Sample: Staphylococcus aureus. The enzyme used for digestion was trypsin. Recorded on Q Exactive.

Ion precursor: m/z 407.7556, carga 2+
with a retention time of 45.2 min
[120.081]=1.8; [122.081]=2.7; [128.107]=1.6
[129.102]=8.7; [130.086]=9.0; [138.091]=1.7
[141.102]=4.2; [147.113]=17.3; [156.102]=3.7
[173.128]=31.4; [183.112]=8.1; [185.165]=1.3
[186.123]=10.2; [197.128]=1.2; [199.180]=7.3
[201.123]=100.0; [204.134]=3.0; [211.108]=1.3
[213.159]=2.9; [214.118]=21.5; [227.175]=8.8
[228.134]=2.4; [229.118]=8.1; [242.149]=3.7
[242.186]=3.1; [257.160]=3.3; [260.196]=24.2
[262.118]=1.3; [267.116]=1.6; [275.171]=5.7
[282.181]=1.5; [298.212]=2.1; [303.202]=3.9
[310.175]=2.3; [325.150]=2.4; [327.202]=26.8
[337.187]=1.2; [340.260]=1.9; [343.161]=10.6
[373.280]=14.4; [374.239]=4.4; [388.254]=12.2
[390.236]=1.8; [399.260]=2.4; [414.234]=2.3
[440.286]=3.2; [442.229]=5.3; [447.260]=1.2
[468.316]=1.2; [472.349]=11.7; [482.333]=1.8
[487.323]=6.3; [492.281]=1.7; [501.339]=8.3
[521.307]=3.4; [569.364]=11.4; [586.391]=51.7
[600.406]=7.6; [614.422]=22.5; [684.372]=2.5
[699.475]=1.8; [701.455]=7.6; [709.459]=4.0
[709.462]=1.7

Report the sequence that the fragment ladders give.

For the precursor at m/z 407.7556 in charge state 2+, the neutral mass is 813.497 Da.

From the C-terminus, the y series, with water plus one proton (19.018) as its origin:
y1 147.113: +128.095 = K
y2 260.196: +113.083 = L/I
y3 373.280: +113.084 = L/I
y4 472.349: +99.069 = V
y5 586.391: +114.042 = N
y6 699.475: +113.084 = L/I
From the end of the y ladder to the whole peptide (MH+): 115.03 = D

b ladder from the N-terminus, baseline proton = 1.007:
b2 229.118: +228.111 = possibly D + L/I, or E + V, or M + P
b3 343.161: +114.043 = N
b4 442.229: +99.068 = V
From: last b ion; to: whole peptide (MH+ - H2O); difference: 354.26 = an unresolved gap

So the match is DLNVIIK, and its mass works out to 813.496 Da. The masses do not tell L from I, so that choice is not read from the ladders.

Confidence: almost certain, 99%
Explained peaks:
  129.102 y1-H2O
  130.086 y1-NH3
  147.113 y1
  185.165 internal VI-CO
  186.123 internal NV-CO
  199.180 internal II-CO
  201.123 a2
  211.108 b2-H2O
  213.159 internal VI
  214.118 internal NV
  227.175 internal II
  228.134 internal LN
  229.118 b2
  242.186 y2-H2O
  260.196 y2
  325.150 b3-H2O
  327.202 internal LNV
  343.161 b3
  373.280 y3
  414.234 a4
  440.286 internal LNVI
  442.229 b4
  472.349 y4
  569.364 y5-NH3
  586.391 y5
  699.475 y6